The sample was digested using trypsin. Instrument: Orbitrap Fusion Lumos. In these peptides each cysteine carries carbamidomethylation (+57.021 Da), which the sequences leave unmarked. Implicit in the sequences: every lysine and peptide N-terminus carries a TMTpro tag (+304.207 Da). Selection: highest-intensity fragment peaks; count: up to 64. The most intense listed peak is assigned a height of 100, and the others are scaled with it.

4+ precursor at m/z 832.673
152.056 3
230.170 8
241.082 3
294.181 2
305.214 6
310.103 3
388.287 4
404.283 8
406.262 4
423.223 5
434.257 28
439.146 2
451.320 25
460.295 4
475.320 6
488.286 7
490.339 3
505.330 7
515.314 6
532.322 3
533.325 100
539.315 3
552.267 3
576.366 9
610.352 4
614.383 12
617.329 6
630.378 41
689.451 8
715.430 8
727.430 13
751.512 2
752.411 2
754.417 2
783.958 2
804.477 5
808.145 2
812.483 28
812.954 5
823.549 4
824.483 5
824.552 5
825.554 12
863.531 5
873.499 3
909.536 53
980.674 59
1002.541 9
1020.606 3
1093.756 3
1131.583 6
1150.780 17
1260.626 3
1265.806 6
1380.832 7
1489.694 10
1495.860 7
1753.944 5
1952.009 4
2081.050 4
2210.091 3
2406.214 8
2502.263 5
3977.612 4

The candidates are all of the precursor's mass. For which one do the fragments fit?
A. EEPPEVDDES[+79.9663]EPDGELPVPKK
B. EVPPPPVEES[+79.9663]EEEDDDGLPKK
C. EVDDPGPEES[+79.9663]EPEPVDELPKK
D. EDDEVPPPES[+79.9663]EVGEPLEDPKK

Option B: EVPPPPVEES[+79.9663]EEEDDDGLPKK. In terms of matched b and y ions, the counts are 3 for A, 15 for B, 6 for C and 3 for D.

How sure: 0.99
Annotated peaks: y(1) 451.32; y(3) 980.67; y(4) 1093.76; y(5) 1150.78; y(6) 1265.81; y(7) 1380.83; y(8) 1495.86; y(9) 2+ 812.95; y(10) 1753.94; b(1) 434.26; b(2) 533.33; b(3) 630.38; b(4) 727.43; b(5) 824.48; b(7) 1020.61; y(12)-H3PO4 1952.01; y(13)-H3PO4 2081.05; y(14)-H3PO4 2210.09; y(16)-H3PO4 2406.21; b(2)-H2O 515.31; a(1) 406.26; a(2) 505.33; int. VPP 294.18; int. PPVE 423.22; int. PPPPV 488.29; int. PPVEE 552.27; int. PPPPVE 617.33; cleaved tag 305.21